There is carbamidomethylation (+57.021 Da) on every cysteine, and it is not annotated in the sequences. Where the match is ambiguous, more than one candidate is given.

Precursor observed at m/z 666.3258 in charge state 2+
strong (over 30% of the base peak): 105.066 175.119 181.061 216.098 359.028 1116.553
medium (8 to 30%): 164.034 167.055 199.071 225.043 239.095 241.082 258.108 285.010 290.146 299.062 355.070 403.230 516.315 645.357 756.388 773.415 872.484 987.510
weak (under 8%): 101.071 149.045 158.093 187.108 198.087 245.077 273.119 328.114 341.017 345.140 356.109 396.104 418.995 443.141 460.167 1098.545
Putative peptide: SQEDVQELLDR
ID confidence: almost certain
Monoisotopic mass: 1330.6365 Da; Mass error: +0.4 ppm; Share of listed intensity explained: 54%; Cleavages seen: 9 of 10; Peptide ends: one end was not made by the enzyme; Residues the ladder does not order: S1-Q2
Peak identities:
101.071  immonium Q
158.093  y1-NH3
175.119  y1
198.087  b2-H2O
199.071  b2-NH3
216.098  b2
245.077  internal-ED
258.108  internal-QE
273.119  y2-NH3
290.146  y2
328.114  b3-NH3
345.140  b3
403.230  y3
443.141  b4-NH3
460.167  b4
516.315  y4
645.357  y5
756.388  y6-NH3
773.415  y6
872.484  y7
987.510  y8
1098.545  y9-H2O
1116.553  y9

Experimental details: The biological material was derived from Rattus norvegicus. Proteins were subjected to digestion with trypsin.